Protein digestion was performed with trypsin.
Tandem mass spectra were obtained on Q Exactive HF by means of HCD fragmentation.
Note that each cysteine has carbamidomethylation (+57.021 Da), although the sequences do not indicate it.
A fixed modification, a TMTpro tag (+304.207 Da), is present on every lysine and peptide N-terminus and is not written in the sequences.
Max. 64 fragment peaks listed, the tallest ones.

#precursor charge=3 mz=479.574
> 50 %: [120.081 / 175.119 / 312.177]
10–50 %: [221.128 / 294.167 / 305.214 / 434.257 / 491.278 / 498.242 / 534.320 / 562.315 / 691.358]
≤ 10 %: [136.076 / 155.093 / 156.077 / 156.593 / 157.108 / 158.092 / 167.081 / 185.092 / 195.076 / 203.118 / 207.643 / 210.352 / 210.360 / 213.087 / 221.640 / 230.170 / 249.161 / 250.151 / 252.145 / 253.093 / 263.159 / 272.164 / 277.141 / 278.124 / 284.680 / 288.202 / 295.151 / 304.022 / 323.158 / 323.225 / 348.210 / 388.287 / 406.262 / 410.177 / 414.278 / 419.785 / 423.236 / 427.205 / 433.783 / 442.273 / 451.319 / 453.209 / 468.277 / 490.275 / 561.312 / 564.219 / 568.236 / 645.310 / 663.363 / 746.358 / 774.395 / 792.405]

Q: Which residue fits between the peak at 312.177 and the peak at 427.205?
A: Between the peaks lies a gap of 115.028, matching aspartate (D), for which the residue mass is 115.027.

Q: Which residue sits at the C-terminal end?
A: The residue is arginine (R).

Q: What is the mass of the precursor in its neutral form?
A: Neutral mass = 3 × (m/z − 1.00728) = 1435.700 Da.

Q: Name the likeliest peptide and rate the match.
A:
1) EGAETFADHR (prob. 99%)

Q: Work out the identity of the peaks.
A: immonium F = 120.081 | y2^2+ = 156.593 | y1-18 = 157.108 | y1-17 = 158.092 | y1 = 175.119 | internal-DH = 253.093 | y2-18 = 294.167 | y2-17 = 295.151 | cleaved tag = 305.214 | y2 = 312.177 | y5^2+ = 323.158 | a1 = 406.262 | y3-17 = 410.177 | y3 = 427.205 | b1 = 434.257 | b2 = 491.278 | y4 = 498.242 | a3 = 534.320 | b3 = 562.315 | y5 = 645.310 | a4 = 663.363 | b4 = 691.358 | y6 = 746.358 | b5-18 = 774.395 | b5 = 792.405

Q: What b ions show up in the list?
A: b1, b2, b3, b4 and b5.

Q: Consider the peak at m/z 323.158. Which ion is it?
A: The peak at m/z 323.158 belongs to y5^2+, i.e. the last 5 residues (FADHR), charge 2+.

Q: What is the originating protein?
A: Talin 1 (Tln1, G3V852), residues 2056 to 2065 (other genes whose proteins hold it: 1).

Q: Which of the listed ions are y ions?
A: y1, y2, y3, y4, y5 and y6.